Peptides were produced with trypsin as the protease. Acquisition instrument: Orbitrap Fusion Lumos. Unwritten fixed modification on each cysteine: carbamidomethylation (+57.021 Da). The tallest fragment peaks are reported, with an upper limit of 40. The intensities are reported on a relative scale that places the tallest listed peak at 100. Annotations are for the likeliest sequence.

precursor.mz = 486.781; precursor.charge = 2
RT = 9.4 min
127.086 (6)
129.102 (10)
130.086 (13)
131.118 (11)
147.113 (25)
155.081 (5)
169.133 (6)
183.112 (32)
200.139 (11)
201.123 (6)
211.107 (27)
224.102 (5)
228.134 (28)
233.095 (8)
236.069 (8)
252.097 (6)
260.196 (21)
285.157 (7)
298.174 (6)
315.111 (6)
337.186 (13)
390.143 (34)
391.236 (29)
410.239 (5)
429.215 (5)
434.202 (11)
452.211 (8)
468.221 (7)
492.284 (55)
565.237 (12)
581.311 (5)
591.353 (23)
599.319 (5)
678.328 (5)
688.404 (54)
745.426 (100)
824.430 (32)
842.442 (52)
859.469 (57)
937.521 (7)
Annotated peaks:
ion	m/z
y1	147.113
y2	260.196
y3	391.236
y4	492.284
y5	591.353
y6	688.404
y7	745.426
y8	859.469
b2	228.134
b3	285.157
y1-H2O	129.102
y1-NH3	130.086
y8-NH3	842.442
b2-NH3	211.107
a2	200.139
internal-GP-CO	127.086
internal-GP	155.081
internal-VT-H2O	183.112
internal-VT	201.123
internal-TM	233.095
internal-PVT	298.174
internal-PVTM	429.215
Ranking: {"LNGPVTMLK": "99%"}
Modifications: none | Share of listed intensity explained: 76% | Backbone bonds with an ion: 8 of 8